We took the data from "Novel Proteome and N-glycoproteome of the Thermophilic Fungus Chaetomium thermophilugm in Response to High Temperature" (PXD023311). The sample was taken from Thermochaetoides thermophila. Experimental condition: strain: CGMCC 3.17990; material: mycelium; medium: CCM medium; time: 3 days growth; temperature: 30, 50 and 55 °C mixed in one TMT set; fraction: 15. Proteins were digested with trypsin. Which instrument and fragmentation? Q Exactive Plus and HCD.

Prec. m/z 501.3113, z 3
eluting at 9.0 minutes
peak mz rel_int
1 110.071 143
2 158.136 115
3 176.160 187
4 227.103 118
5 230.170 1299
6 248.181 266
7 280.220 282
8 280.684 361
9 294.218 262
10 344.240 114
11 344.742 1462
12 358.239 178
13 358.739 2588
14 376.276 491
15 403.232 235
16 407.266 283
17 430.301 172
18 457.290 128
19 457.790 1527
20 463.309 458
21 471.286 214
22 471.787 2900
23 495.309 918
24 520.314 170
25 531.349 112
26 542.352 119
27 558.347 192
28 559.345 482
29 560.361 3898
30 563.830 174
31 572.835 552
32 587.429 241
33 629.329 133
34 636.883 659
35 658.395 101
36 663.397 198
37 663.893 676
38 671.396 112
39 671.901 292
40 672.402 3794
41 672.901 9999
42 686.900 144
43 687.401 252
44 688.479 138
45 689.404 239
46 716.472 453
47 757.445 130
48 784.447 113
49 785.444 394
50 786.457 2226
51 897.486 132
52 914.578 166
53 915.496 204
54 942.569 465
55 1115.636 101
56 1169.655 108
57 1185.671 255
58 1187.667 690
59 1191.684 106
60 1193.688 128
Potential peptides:
1. [TMT6plex]-K[TMT6plex]EPEPSK[TMT6plex] [firm, 99%]
PTMs: a TMT 6/10/11-plex tag on the N-terminus, a TMT 6/10/11-plex tag on K1 and a TMT 6/10/11-plex tag on K7; Molecular formula: C59[13C]12H119N12[15N]3O19; Monoisotopic mass: 1500.9120 Da; From protein: Putative heat shock protein (CTHT_0055270, G0SBY8); Position in protein: 226-232; Order not shown by the fragments: none
Fragment matches: 230.170 = cleaved tag, 280.684 = y3²⁺, 294.218 = b1²⁺, 358.739 = b2²⁺, 376.276 = y1, 407.266 = b3²⁺, 463.309 = y2, 471.787 = b4²⁺, 495.309 = precursor-H2O³⁺, 520.314 = b5²⁺, 542.352 = y3-H2O, 560.361 = y3, 563.830 = b6²⁺, 587.429 = b1, 671.396 = y4-H2O, 688.479 = a2, 689.404 = y4, 716.472 = b2, 786.457 = y5, 897.486 = y6-H2O, 914.578 = a4, 915.496 = y6, 942.569 = b4